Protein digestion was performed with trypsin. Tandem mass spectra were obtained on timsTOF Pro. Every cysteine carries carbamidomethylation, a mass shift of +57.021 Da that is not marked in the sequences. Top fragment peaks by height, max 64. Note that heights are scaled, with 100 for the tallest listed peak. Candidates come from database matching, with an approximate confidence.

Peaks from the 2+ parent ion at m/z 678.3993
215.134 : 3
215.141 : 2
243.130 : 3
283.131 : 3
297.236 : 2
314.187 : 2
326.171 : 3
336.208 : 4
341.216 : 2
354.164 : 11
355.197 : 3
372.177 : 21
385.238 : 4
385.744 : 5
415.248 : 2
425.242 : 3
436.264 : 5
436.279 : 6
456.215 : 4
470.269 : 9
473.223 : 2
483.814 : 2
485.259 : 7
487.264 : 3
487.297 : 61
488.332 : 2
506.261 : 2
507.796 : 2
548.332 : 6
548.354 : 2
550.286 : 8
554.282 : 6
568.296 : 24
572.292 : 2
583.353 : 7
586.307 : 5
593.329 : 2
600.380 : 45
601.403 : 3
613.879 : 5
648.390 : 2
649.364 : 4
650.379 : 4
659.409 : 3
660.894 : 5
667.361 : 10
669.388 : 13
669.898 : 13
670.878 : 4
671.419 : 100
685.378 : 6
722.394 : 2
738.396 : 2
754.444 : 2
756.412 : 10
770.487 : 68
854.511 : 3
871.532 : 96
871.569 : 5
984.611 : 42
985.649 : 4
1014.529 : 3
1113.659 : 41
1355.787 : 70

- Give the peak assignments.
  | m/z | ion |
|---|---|
| 215.14 | a2 |
| 243.13 | b2 |
| 336.21 | y6^2 |
| 354.16 | b3-H2O |
| 372.18 | b3 |
| 385.74 | y7^2 |
| 470.27 | y4-NH3 |
| 485.26 | b4 |
| 487.30 | y4 |
| 548.33 | y10-H2O^2 |
| 568.30 | b5-H2O |
| 583.35 | y5-NH3 |
| 586.31 | b5 |
| 600.38 | y5 |
| 613.88 | y11^2 |
| 667.36 | b6-H2O |
| 669.39 | parent-H2O^2 |
| 671.42 | y6 |
| 685.38 | b6 |
| 738.40 | b7-H2O |
| 756.41 | b7 |
| 770.49 | y7 |
| 854.51 | y8-NH3 |
| 871.53 | y8 |
| 984.61 | y9 |
| 1113.66 | y10 |
| 1355.79 | parent |

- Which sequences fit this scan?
  EIELTVALPSKR
P(correct): 0.99

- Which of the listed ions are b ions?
  b2, b3, b4, b5, b6 and b7.

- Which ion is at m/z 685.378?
  The annotation at m/z 685.378 is b6, which stands for the first 6 residues (EIELTV), charge 1+.

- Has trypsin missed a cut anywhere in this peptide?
  Count: 1. Location: after K11.